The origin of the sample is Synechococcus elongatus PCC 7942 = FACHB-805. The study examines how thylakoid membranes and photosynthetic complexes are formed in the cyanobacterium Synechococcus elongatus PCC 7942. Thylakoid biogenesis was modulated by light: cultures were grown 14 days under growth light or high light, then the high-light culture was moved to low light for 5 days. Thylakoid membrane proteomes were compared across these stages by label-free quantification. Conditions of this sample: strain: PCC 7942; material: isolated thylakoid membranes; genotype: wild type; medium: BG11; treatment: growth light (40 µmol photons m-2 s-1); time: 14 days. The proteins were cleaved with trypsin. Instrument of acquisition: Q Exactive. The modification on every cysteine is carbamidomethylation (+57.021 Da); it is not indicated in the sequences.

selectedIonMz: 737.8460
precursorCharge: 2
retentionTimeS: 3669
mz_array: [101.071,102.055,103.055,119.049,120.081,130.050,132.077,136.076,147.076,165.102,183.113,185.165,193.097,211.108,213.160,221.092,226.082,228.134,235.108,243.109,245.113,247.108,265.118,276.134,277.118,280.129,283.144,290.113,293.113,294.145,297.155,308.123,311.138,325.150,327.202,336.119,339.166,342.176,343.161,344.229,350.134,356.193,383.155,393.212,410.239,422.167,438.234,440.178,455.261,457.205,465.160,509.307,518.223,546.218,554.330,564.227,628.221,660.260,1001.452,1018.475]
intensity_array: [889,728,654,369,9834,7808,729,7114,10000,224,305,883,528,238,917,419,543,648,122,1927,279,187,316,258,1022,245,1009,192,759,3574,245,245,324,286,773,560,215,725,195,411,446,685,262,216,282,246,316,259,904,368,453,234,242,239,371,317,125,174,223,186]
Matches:
#1 VLNQVDGYEYFQ (high)
Precursor mass error: -0.1 ppm; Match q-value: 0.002; Termini: one end was not made by the enzyme
What each peak is:
immonium Q: 101.071
immonium E: 102.055
immonium F: 120.081
y1-NH3: 130.050
immonium Y: 136.076
y1: 147.076
a2: 185.165
int GY-CO: 193.097
b2: 213.160
int GY: 221.092
int LN: 228.134
int NQ: 243.109
int YE-CO: 265.118
y2-H2O: 276.134
y2-NH3: 277.118
int YF-CO: 283.144
int YE: 293.113
y2: 294.145
int YF: 311.138
b3: 327.202
int DGY: 336.119
int NQV: 342.176
int QVD: 343.161
int GYE: 350.134
int LNQ: 356.193
b4-NH3: 438.234
y3-NH3: 440.178
b4: 455.261
y3: 457.205
int DGYE: 465.160
b5: 554.330
b9-NH3: 1001.452
b9: 1018.475